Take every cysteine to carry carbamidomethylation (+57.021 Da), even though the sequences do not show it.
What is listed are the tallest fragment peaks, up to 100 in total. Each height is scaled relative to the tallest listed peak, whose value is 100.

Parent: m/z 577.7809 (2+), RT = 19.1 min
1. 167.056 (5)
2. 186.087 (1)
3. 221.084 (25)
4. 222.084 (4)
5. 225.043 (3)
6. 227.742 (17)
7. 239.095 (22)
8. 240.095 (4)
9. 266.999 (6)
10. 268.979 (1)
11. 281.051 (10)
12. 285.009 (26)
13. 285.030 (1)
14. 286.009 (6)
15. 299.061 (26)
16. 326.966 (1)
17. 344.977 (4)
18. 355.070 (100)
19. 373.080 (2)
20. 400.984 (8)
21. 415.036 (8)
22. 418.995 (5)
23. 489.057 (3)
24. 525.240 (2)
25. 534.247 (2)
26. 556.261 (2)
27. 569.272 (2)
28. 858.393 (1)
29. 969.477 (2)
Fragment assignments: 969.477 -> y9, 569.272 -> precursor-17^2+, 186.087 -> b2
Interpretation: GQGDASNLHQK
Confidence: 0.25
Other possibilities: another sequence or form, 0.75
Observed mass: 1153.547 Da

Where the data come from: Protease for the digest: trypsin. Peptides were fragmented with HCD.